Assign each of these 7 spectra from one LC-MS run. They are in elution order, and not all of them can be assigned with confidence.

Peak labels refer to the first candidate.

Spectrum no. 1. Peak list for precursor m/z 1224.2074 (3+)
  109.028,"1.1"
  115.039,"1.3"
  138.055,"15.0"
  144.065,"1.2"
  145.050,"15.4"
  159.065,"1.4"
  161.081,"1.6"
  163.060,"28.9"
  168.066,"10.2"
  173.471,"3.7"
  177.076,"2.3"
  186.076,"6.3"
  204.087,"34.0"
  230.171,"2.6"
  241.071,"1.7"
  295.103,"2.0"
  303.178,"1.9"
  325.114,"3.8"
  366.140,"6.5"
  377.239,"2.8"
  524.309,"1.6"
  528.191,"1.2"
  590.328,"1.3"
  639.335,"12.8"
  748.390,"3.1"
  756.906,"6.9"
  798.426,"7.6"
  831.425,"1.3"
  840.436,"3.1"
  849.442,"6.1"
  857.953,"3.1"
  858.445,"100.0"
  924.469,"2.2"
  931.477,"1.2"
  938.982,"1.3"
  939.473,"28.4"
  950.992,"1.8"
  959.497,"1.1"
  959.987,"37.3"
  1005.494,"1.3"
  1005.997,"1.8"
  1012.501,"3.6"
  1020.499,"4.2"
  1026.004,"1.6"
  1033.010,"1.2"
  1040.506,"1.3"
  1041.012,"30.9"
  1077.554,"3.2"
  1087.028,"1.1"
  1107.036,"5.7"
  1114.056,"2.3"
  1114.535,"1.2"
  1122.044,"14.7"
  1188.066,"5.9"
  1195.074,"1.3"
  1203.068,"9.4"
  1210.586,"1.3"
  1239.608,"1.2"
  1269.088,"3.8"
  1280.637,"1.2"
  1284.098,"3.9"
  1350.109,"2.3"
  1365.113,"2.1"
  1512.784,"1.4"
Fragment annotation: 303.178 = y3 +AGR, 590.328 = y6 +TSV, 377.239 = b1 +(tmt)-F, 524.309 = b2 +F, 639.335 = b3 +D, 138.055 = oxonium HexNAc fragment, 144.065 = oxonium HexNAc fragment, 168.066 = oxonium HexNAc-2H2O, 186.076 = oxonium HexNAc-H2O, 204.087 = oxonium HexNAc, 366.140 = oxonium HexHexNAc, 528.191 = oxonium Hex2HexNAc, 756.906 = Y0^2, 858.445 = Y1^2, 959.987 = Y2^2, 1041.012 = Y3^2, 1122.044 = Y4^2, 1203.068 = Y5^2, 230.171 = cleaved tag
Likeliest peptide: (tmt)-FFDGLNTSVAGR, glycosylated (about 2158 Da of glycan, composition uncertain) [fairly high, 90%]

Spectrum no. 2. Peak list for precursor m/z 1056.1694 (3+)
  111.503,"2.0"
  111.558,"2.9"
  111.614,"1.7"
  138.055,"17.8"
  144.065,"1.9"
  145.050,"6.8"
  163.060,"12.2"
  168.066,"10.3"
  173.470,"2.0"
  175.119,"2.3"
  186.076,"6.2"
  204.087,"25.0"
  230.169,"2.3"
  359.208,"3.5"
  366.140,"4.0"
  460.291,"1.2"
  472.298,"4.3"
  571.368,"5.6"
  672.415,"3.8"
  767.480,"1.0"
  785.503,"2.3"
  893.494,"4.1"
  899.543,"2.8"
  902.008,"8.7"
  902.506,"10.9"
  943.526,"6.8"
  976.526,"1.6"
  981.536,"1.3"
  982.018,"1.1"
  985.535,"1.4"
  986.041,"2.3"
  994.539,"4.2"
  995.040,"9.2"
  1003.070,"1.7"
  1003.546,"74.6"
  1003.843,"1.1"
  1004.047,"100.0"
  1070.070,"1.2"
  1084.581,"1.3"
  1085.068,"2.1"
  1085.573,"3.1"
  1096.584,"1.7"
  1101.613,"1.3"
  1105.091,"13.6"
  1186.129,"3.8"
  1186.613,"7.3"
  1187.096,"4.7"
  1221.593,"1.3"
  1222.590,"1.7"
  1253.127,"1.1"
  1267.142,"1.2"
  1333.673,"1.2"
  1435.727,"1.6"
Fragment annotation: 175.119 = y1 +R, 460.291 = y4 +TAL, 359.208 = b1 +(tmt)-E, 472.298 = b2 +L, 571.368 = b3 +V, 672.415 = b4 +T, 785.503 = b5 +I, 899.543 = b6 +N, 1101.613 = b8 +MA, 767.480 = b5-H2O, 1084.581 = b8-NH3, 138.055 = oxonium HexNAc fragment, 144.065 = oxonium HexNAc fragment, 168.066 = oxonium HexNAc-2H2O, 186.076 = oxonium HexNAc-H2O, 204.087 = oxonium HexNAc, 366.140 = oxonium HexHexNAc, 902.008 = Y0^2, 1003.546 = Y1^2, 1105.091 = Y2^2, 1186.129 = Y3^2, 1267.142 = Y4^2, 230.169 = cleaved tag, 902.506 = Y0^2+i, 1004.047 = Y1^2+i
Likeliest peptide: (tmt)-ELVTINMANQTALR with an N-glycan of about 1362 Da, composition not settled, taking the precursor as the M+1 isotope peak [fairly high, 90%]

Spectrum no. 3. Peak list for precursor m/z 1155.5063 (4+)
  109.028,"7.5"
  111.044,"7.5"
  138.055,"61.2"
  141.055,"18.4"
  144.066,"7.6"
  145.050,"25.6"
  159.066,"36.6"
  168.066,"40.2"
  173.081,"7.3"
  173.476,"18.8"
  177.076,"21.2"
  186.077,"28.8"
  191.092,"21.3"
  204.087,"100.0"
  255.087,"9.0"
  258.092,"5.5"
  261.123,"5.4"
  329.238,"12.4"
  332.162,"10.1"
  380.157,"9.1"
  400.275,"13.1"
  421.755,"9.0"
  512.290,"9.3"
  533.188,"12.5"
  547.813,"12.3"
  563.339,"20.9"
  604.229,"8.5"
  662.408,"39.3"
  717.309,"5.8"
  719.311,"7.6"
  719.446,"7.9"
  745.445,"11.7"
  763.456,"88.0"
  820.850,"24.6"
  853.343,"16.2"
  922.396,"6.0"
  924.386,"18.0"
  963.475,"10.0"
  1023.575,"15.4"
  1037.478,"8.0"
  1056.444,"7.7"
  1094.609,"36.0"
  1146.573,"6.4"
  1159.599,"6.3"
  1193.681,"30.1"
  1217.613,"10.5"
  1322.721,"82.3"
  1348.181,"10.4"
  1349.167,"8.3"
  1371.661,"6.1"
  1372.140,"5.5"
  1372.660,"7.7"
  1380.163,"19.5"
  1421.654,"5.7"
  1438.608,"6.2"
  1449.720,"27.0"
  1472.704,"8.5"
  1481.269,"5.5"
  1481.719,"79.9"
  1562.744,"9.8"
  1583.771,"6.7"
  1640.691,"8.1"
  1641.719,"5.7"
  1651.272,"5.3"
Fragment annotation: none made
Likeliest peptide: no peptide assigned

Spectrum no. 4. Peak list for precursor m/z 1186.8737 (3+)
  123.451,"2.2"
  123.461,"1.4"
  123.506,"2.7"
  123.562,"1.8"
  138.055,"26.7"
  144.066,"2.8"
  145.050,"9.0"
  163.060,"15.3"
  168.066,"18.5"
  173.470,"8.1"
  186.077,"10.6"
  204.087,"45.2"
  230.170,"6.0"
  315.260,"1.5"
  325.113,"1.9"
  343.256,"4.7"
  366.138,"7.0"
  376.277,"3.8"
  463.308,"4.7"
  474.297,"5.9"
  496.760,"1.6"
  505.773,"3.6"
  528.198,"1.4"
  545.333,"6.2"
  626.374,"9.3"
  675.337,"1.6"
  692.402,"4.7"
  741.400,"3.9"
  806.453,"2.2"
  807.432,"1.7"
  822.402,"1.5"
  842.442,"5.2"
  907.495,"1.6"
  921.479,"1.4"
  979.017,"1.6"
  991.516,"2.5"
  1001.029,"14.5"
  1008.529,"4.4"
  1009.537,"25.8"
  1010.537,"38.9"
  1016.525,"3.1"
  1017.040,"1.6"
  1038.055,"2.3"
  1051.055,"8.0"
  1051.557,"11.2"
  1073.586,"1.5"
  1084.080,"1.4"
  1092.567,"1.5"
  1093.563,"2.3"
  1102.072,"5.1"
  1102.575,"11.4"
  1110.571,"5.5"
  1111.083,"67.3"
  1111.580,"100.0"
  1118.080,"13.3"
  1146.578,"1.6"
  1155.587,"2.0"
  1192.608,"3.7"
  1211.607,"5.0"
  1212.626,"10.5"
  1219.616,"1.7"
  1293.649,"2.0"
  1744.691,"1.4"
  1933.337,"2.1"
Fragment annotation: 376.277 = y1 +K(tmt), 463.308 = y2 +S, 626.374 = y3 +Y, 741.400 = y4 +D, 842.442 = y5 +T, 1010.537 = y7 +PA, 505.773 = y7^2, 1111.580 = y8 +T, 1212.626 = y9 +T, 343.256 = b1 +(tmt)-I, 474.297 = b2 +M, 545.333 = b3 +A, 692.402 = b4 +F, 806.453 = b5 +N, 907.495 = b6 +T, 1008.529 = b7 +T, 496.760 = y7-H2O^2, 1093.563 = y8-H2O, 991.516 = b7-NH3, 315.260 = a1, 138.055 = oxonium HexNAc fragment, 144.066 = oxonium HexNAc fragment, 168.066 = oxonium HexNAc-2H2O, 186.077 = oxonium HexNAc-H2O, 204.087 = oxonium HexNAc, 366.138 = oxonium HexHexNAc, 528.198 = oxonium Hex2HexNAc, 1009.537 = Y0^2, 1111.083 = Y1^2, 1293.649 = Y3^2, 230.170 = cleaved tag
Likeliest peptide: (tmt)-IMAFN(HexNAc2Hex7)TTPATDYSK(tmt) [fairly high, 90%]
Precursor mass error: +3.1 ppm | Bonds covered: 12 of 13 | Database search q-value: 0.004 | Protein: Pherophorin domain-containing protein (CHLRE_06g272250v5, A0A2K3DNE7) | Species: Chlamydomonas reinhardtii

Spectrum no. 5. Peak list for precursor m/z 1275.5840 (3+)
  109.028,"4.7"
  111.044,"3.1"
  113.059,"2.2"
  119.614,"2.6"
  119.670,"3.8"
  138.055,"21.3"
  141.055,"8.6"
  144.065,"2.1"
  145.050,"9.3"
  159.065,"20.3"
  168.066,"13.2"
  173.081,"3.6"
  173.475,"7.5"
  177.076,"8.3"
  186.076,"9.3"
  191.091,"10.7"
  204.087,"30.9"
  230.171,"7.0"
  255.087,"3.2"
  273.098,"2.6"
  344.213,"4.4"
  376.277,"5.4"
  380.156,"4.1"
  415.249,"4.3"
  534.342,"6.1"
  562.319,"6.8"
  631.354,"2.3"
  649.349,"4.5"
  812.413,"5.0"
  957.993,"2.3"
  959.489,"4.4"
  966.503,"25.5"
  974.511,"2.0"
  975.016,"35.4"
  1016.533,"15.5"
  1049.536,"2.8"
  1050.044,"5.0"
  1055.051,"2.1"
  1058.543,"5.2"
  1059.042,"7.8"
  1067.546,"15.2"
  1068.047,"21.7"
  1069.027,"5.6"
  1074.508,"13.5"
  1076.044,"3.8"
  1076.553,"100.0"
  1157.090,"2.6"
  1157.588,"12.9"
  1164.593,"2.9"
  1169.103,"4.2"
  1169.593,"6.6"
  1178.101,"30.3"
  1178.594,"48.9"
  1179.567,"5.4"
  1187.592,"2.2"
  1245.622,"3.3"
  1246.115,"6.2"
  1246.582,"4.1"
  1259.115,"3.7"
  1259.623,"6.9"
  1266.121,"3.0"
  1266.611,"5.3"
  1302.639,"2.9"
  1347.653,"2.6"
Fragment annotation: 376.277 = y1 +K(tmt), 534.342 = y3 +GT, 344.213 = b1 +(tmt)-N, 415.249 = b2 +A, 562.319 = b3 +F, 649.349 = b4 +S, 812.413 = b5 +Y, 959.489 = b6 +F, 1074.508 = b7 +D, 1187.592 = b8 +L, 631.354 = y4-NH3, 1169.593 = b8-H2O, 138.055 = oxonium HexNAc fragment, 144.065 = oxonium HexNAc fragment, 168.066 = oxonium HexNAc-2H2O, 186.076 = oxonium HexNAc-H2O, 204.087 = oxonium HexNAc, 975.016 = Y0^2, 1076.553 = Y1^2, 1178.101 = Y2^2, 1259.115 = Y3^2, 230.171 = cleaved tag, 1178.594 = Y2^2+i, 1259.623 = Y3^2+i
Likeliest peptide: (tmt)-NAFSYFDLNNGTK(tmt) with an N-glycan of about 1874 Da, composition not settled, taking the precursor as the M+2 isotope peak [fairly high, 90%]

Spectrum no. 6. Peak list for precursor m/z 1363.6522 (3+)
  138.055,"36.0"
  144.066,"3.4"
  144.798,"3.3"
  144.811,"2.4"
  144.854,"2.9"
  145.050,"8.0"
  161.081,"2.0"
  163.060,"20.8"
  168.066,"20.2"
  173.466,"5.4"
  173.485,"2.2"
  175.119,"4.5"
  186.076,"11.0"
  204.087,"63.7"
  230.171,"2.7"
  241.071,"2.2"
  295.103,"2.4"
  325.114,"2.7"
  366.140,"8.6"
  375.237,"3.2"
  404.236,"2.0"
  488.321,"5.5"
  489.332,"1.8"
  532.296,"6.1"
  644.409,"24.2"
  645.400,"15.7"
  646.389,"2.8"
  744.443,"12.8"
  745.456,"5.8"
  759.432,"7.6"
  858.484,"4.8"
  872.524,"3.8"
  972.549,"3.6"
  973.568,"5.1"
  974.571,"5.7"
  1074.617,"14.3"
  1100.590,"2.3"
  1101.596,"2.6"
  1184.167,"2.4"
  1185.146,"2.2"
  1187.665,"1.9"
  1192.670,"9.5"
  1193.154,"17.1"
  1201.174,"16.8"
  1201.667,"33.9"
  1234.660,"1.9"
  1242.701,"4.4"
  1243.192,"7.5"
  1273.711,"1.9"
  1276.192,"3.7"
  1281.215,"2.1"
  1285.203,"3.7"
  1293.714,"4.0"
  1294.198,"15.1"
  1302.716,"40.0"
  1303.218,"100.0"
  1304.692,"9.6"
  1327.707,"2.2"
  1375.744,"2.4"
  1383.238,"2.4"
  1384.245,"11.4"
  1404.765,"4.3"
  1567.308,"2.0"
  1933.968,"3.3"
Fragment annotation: 175.119 = y1 +R, 375.237 = y3 +TV, 488.321 = y4 +L, 644.409 = y6 +GV, 759.432 = y7 +D, 872.524 = y8 +L, 973.568 = y9 +T, 1074.617 = y10 +T, 404.236 = b2 +(tmt)-SS, 532.296 = b3 +Q, 744.443 = b5 +LV, 858.484 = b6 +N, 972.549 = b7 +N, 1100.590 = b8 +Q, 1327.707 = b10 +NI, 138.055 = oxonium HexNAc fragment, 144.066 = oxonium HexNAc fragment, 168.066 = oxonium HexNAc-2H2O, 186.076 = oxonium HexNAc-H2O, 204.087 = oxonium HexNAc, 366.140 = oxonium HexHexNAc, 1201.174 = Y0^2, 1302.716 = Y1^2, 1375.744 = Y1+Fuc^2, 230.171 = cleaved tag, 974.571 = y9+i, 1101.596 = b8+i, 1201.667 = Y0^2+i, 1303.218 = Y1^2+i
Likeliest peptide: (tmt)-SSQLVNNQN(HexNAc2Hex7Fuc1)ITTLDGVLTVR picked at isotope +1 [fairly high, 90%]
Bonds covered: 14 of 19 | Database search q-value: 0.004 | Protein: FAS1 domain-containing protein (CHLRE_12g492650v5, A0A2K3D1W6) | Species: Chlamydomonas reinhardtii

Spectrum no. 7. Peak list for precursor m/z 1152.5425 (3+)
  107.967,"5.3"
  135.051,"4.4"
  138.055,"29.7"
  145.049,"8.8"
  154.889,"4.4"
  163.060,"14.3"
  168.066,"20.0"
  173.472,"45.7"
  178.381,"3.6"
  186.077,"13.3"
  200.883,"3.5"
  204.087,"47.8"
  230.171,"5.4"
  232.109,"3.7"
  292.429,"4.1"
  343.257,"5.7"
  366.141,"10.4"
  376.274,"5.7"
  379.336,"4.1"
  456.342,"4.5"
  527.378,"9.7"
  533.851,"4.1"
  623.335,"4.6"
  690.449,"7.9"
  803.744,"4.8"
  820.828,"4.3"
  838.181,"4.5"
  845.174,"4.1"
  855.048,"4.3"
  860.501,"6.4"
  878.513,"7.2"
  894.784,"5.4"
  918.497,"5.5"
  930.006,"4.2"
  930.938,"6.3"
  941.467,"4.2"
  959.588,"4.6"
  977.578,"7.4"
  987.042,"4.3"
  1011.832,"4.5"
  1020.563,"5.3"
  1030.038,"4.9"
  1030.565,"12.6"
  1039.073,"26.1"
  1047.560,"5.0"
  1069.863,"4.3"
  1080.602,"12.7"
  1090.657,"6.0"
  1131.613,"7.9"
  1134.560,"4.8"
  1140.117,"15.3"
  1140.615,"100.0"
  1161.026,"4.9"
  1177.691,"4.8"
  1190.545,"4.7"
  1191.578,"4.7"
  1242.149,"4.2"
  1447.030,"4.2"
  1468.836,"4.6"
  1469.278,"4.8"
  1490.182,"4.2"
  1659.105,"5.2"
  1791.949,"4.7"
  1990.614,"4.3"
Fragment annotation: 376.274 = y1 +K(tmt), 623.335 = y3 +C(cam)S, 343.257 = b1 +(tmt)-L, 456.342 = b2 +L, 527.378 = b3 +A, 690.449 = b4 +Y, 878.513 = b6 +TS, 977.578 = b7 +V, 1090.657 = b8 +L, 1177.691 = b9 +S, 860.501 = b6-H2O, 959.588 = b7-H2O, 138.055 = oxonium HexNAc fragment, 168.066 = oxonium HexNAc-2H2O, 186.077 = oxonium HexNAc-H2O, 204.087 = oxonium HexNAc, 366.141 = oxonium HexHexNAc, 1039.073 = Y0^2, 1140.615 = Y1^2, 1242.149 = Y2^2, 230.171 = cleaved tag
Likeliest peptide: (tmt)-LLAYTSVLSYN(HexNAc2Hex6)C(cam)SK(tmt) [fairly high, 90%]
Precursor mass error: -0.9 ppm | Bonds covered: 10 of 13 | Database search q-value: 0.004 | Protein: Uncharacterized protein (CHLRE_11g467721v5, A0A2K3D7U0) | Species: Chlamydomonas reinhardtii

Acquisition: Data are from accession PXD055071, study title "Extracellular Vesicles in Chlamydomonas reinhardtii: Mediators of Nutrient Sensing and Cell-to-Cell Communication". Sample organism: Chlamydomonas reinhardtii. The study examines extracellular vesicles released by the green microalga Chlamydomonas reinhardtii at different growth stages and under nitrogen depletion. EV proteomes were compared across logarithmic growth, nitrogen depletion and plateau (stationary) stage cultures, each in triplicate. The sample: material: extracellular vesicles from culture medium. Proteins were proteolysed with trypsin. Mass spectrometer: Orbitrap Fusion. Fragmentation method: HCD.